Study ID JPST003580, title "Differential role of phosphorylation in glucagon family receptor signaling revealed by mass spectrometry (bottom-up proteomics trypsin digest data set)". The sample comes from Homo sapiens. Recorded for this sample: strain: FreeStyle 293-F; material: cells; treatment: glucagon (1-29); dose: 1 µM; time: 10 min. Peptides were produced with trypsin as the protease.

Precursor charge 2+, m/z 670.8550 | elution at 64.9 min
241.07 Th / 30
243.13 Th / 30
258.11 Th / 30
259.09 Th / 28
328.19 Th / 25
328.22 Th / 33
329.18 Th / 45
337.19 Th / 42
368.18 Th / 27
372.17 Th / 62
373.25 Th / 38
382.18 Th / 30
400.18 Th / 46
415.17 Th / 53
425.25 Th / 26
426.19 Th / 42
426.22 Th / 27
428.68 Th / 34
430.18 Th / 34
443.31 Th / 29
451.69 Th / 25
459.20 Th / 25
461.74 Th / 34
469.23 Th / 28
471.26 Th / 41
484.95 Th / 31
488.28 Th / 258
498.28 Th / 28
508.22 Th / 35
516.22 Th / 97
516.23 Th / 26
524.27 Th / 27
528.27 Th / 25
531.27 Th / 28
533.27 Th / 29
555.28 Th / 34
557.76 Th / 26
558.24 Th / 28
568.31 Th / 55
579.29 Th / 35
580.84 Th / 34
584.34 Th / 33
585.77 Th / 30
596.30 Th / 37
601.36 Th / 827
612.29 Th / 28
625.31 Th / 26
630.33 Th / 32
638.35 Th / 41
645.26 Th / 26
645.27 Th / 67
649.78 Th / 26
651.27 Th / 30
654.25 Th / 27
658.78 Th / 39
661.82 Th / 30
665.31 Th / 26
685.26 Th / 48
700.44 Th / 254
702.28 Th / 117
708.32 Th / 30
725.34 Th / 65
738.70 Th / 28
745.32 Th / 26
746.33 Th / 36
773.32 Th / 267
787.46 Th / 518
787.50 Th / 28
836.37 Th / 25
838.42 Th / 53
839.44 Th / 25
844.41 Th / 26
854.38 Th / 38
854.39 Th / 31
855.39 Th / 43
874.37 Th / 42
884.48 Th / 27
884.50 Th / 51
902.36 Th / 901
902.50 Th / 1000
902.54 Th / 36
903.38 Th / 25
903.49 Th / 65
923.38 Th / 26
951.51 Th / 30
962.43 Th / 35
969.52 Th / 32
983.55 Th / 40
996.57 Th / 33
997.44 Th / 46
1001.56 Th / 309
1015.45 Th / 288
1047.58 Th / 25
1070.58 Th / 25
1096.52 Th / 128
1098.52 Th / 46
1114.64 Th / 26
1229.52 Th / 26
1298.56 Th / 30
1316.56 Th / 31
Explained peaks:
259.09,b2
372.17,b3
469.23,b4
568.31,b5
665.31,b6-NH3
836.37,b8-H2O
854.39,b8
951.51,y9-H2O
969.52,y9
1096.52,b10
Match: EEIPVNDGIELL
Match confidence: 60%